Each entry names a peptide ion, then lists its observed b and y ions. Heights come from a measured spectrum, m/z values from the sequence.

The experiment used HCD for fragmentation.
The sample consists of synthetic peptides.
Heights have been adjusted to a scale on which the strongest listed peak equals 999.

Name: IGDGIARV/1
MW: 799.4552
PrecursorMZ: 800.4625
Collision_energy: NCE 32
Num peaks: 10
171.113 20 b2
274.187 20 y2
286.140 40 b3
343.161 140 b4
345.224 20 y3
456.245 40 b5
515.330 999 y5
527.282 20 b6
630.357 30 y6
683.383 110 b7

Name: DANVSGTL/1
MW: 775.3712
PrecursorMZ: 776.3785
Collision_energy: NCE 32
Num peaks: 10
187.071 240 b2
233.150 40 y2
290.171 20 y3
301.114 999 b3
377.203 20 y4
400.183 260 b4
476.271 20 y5
487.215 80 b5
544.236 20 b6
645.284 50 b7

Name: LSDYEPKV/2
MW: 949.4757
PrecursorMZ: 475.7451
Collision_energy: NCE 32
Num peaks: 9
118.086 30 y1
201.123 140 b2
246.181 120 y2
316.150 50 b3
343.234 999 y3
472.277 40 y4
635.340 170 y5
750.367 250 y6
837.399 509 y7

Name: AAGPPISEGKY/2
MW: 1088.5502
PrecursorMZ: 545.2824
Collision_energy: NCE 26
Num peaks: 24
143.081 200 b2
182.081 130 y1
200.103 110 b3
297.156 60 b4
310.176 20 y2
367.198 100 y3
394.208 20 b5
397.208 50 y7 2+
445.735 999 y8 2+
454.745 10 b10 2+
474.245 939 y9 2+
496.240 40 y4
507.293 110 b6
509.764 140 y10 2+
583.272 260 y5
594.325 30 b7
696.356 60 y6
723.367 40 b8
780.389 20 b9
793.409 689 y7
890.462 190 y8
908.484 40 b10
947.483 440 y9
1018.520 40 y10

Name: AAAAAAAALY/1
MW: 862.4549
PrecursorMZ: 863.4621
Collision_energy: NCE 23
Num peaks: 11
214.119 10 b3
285.156 60 b4
295.165 10 y2
356.193 170 b5
427.230 370 b6
498.267 689 b7
508.277 30 y5
569.304 999 b8
579.314 20 y6
650.351 10 y7
682.388 709 b9